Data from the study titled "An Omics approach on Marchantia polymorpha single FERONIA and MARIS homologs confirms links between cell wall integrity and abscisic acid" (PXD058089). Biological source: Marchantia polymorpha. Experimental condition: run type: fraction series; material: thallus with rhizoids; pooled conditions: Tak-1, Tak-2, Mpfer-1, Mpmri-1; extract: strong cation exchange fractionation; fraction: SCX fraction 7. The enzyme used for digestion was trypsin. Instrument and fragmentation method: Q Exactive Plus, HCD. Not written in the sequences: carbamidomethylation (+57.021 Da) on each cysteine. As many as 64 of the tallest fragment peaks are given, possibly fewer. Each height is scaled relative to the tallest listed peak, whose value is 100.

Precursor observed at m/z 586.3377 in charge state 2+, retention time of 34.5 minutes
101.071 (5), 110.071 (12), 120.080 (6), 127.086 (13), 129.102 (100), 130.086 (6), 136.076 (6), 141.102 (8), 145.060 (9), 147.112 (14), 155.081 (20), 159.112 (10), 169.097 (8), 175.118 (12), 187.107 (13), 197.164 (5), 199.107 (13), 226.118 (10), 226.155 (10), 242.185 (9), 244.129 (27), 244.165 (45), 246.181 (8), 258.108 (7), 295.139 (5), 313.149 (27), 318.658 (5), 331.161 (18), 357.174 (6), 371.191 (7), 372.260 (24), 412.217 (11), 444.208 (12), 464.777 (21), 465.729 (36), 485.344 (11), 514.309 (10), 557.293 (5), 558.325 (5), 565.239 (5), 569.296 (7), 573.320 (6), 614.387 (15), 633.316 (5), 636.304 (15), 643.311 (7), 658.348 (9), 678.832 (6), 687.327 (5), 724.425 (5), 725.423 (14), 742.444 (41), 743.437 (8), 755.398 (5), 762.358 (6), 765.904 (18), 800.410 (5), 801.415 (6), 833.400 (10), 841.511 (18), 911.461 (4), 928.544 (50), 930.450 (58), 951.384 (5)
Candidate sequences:
* SGVSVQEIKPK (99%)
Mods: none
Formula: C51H90N14O17
Precursor mass error: +0.0 ppm
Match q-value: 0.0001
Peak identities: 101.071 -> immonium Q, 129.102 -> y1-18, 130.086 -> y1-17, 145.060 -> b2, 147.112 -> y1, 159.112 -> internal VS-28, 169.097 -> internal VS-18, 187.107 -> internal VS, 226.118 -> b3-18, 226.155 -> y2-18, 244.129 -> b3, 244.165 -> y2, 258.108 -> internal QE, 313.149 -> b4-18, 331.161 -> b4, 357.174 -> internal VQE, 371.191 -> internal QEI, 372.260 -> y3, 412.217 -> b5-18, 444.208 -> internal SVQE, 464.777 -> y8(2+), 485.344 -> y4, 514.309 -> y9(2+), 614.387 -> y5, 687.327 -> b7, 725.423 -> y6-17, 742.444 -> y6, 800.410 -> b8, 841.511 -> y7, 928.544 -> y8
Another precursor seems to contribute: KIPAELSEER (2+), giving 175.118 -> y1, 242.185 -> b2, 633.316 -> y5, 762.358 -> y6, 833.400 -> y7, 930.450 -> y8